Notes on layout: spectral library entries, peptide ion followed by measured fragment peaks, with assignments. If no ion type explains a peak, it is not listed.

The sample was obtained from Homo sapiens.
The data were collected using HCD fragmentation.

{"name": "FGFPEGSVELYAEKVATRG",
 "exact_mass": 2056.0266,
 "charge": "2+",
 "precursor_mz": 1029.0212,
 "peakList": [[120.081,999,"immonium F"],[136.075,67,"immonium Y"],[199.107,248,"internal PE-CO"],[205.096,191,"b2"],[227.102,386,"internal PE"],[284.123,428,"internal PEG"],[352.164,113,"b3"],[371.154,202,"internal PEGS"],[374.170,71,"internal FPE"],[470.220,70,"internal PEGSV"],[599.268,197,"internal PEGSVE"],[631.388,233,"y6"],[740.389,93,"y14(2+)"],[740.888,95,"y14(2+) iso1"],[760.432,228,"y7"],[831.466,490,"y8"],[844.428,92,"y16-H2O(2+)"],[853.438,635,"y16(2+)"],[853.940,771,"y16(2+) iso1"],[926.978,110,"y17(2+)"],[994.529,687,"y9"],[1107.611,432,"y10"],[1236.656,581,"y11"],[1335.729,235,"y12"],[1422.765,170,"y13"],[1479.775,313,"y14"],[1705.866,139,"y16"],[1706.857,163,"b16-H2O"]]}
ID confidence: 99%